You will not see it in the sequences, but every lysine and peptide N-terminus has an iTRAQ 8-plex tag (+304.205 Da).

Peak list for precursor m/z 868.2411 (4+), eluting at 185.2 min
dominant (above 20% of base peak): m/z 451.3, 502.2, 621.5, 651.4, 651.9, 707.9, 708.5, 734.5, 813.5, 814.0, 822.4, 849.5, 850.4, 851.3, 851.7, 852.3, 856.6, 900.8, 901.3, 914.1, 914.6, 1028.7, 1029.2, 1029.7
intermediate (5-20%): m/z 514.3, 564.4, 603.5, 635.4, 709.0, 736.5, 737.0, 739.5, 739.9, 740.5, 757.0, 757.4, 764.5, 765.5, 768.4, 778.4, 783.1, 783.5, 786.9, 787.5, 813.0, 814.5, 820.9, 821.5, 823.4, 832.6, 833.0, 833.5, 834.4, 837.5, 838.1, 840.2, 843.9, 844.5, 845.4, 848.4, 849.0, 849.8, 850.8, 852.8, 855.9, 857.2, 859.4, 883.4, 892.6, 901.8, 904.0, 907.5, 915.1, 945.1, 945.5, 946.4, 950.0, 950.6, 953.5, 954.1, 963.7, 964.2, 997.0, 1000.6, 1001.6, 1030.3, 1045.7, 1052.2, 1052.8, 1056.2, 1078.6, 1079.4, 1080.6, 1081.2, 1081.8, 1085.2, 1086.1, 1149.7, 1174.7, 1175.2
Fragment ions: 451.3 is y1, 621.5 is y3, 734.5 is y4, 832.6 is y15(2+), 914.1 is y16(2+), 1028.7 is y19(2+), 1085.2 is y20(2+), 635.4 is b4, 845.4 is b6, 1045.7 is b8, 904.0 is b15(2+), 953.5 is b16(2+), 997.0 is b17(2+), 564.4 is y2 or b3
Plausible peptides:
  SGDAPITVQQLGTAYVSATTGAVATALGLK | 90%
PTMs: only the fixed ones | Chemical formula: C139[13C]14H257N39[15N]2O49 | Precursor mass error: +1.8 ppm | Intensity explained: 16% | Cleavages seen: 12 of 29 | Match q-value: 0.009 | From protein: Sideroflexin-3 (Sfxn3, Q91V61) | Protein positions: 136-165 | Protein's organism: Mus musculus | Neutral mass: 3468.935 Da | Stretches of unproven order: S1-A4, P5-I6, T7-V8, G12-A14, A18-A26, G28-L29

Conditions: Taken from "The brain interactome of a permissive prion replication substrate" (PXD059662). Material from Mus musculus was analysed. Proteins were digested with trypsin. Mass spectrometer: Orbitrap Fusion. Fragmentation method: CID. Expect fragment mass errors of up to 0.5 m/z.